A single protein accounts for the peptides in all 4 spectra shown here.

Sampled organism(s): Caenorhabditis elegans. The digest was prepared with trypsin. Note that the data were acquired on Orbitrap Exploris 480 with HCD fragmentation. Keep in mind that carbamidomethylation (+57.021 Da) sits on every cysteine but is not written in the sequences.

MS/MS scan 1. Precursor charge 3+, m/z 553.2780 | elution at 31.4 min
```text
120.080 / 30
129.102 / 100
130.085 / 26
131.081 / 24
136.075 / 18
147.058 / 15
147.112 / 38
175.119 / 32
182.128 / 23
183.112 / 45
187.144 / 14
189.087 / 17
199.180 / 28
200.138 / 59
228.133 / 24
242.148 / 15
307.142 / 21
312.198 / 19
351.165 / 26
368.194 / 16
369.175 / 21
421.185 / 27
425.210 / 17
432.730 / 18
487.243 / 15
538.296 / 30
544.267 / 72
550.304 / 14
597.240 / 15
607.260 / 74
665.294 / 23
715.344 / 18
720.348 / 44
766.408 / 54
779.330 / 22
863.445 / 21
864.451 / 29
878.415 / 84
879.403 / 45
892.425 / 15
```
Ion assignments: y1-H2O at 129.102 | y1-NH3 at 130.085 | y1 at 147.112 | b2 at 189.087 | b4 at 425.210 | b5 at 538.296 | y5 at 665.294 | b7 at 766.408 | y6 at 779.330 | y7 at 892.425
Likeliest peptide: STVHLIDLNNM[Oxidation]EQK (0.99)

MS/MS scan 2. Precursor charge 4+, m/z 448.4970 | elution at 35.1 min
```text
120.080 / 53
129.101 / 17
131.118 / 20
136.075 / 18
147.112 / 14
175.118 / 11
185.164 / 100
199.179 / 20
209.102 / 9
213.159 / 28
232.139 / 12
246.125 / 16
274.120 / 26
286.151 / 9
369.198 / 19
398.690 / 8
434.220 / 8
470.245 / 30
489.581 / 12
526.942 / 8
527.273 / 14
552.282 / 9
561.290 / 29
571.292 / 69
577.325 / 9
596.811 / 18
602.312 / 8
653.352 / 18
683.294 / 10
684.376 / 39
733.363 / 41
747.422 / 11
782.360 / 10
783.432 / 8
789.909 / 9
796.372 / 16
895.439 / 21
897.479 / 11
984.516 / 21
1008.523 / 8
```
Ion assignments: y1 at 175.118 | a2 at 185.164 | int. AH at 209.102 | b2 at 213.159 | y2 at 232.139 | int. LC-CO at 246.125 | int. LC at 274.120 | y5^2+ at 286.151 | y3 at 369.198 | y4 at 470.245 | y14^3+ at 526.942 | y14^3+ 13C at 527.273 | y10-H2O^2+ at 552.282 | y10^2+ at 561.290 | y5 at 571.292 | y11^2+ at 596.811 | y12^2+ at 653.352 | y6 at 684.376 | y13^2+ at 733.363 | y14^2+ at 789.909 | y8 at 897.479 | y9 at 984.516 | b9 at 1008.523
Likeliest peptide: VILCLAHSNVLTTHGR (0.99)

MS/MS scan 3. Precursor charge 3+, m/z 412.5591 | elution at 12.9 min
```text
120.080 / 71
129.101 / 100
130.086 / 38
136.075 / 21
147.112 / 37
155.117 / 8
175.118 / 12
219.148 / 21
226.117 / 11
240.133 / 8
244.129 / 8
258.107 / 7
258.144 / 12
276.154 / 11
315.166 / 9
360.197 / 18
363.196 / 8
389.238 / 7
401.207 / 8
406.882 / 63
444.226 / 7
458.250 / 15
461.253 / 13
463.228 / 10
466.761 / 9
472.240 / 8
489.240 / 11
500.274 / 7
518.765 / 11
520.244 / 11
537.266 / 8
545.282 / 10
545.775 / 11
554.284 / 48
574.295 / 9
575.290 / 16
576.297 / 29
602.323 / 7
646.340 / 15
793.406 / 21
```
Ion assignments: F immonium at 120.080 | y1-H2O at 129.101 | y1-NH3 at 130.086 | y1 at 147.112 | int. DK at 244.129 | int. EQ at 258.107 | y2-H2O at 258.144 | y2 at 276.154 | b3 at 315.166 | y3 at 389.238 | p-NH3^3+ at 406.882 | y7^2+ at 461.253 | b8-NH3^2+ at 472.240 | y4-NH3 at 500.274 | y8^2+ at 518.765 | b9^2+ at 545.282 | y9-NH3^2+ at 545.775 | y9^2+ at 554.284 | y5 at 646.340 | y6 at 793.406
Likeliest peptide: KADKFEQIEK (0.99)

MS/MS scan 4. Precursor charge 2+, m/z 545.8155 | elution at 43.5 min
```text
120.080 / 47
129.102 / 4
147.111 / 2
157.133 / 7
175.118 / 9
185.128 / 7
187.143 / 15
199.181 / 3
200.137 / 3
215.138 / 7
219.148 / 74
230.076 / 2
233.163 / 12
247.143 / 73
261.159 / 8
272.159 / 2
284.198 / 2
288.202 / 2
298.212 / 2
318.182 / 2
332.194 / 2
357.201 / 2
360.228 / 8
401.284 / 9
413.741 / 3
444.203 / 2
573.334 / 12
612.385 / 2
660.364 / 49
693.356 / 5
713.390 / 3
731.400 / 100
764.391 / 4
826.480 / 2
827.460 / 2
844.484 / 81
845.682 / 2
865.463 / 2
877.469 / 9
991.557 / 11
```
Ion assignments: F immonium at 120.080 | int. IA-CO at 157.133 | y1 at 175.118 | int. IA at 185.128 | a2 at 219.148 | int. FI-CO at 233.163 | b2 at 247.143 | int. FI at 261.159 | int. IAS at 272.159 | y2 at 288.202 | int. FIA at 332.194 | y7-H2O^2+ at 357.201 | b3 at 360.228 | y3 at 401.284 | y8-H2O^2+ at 413.741 | y5 at 573.334 | y6 at 660.364 | y7-H2O at 713.390 | y7 at 731.400 | y8-H2O at 826.480 | y8-NH3 at 827.460 | y8 at 844.484 | y9 at 991.557
Likeliest peptide: VFIASGDLIR (0.99)

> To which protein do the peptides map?
tRNA (guanine-N(7)-)-methyltransferase non-catalytic subunit (wdr-4, Q23232).

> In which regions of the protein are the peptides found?
VFIASGDLIR (11-20), VILCLAHSNVLTTHGR (62-77), STVHLIDLNNMEQK (306-319), KADKFEQIEK (357-366).

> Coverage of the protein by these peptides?
The covered part amounts to 50 of 388 residues (13%).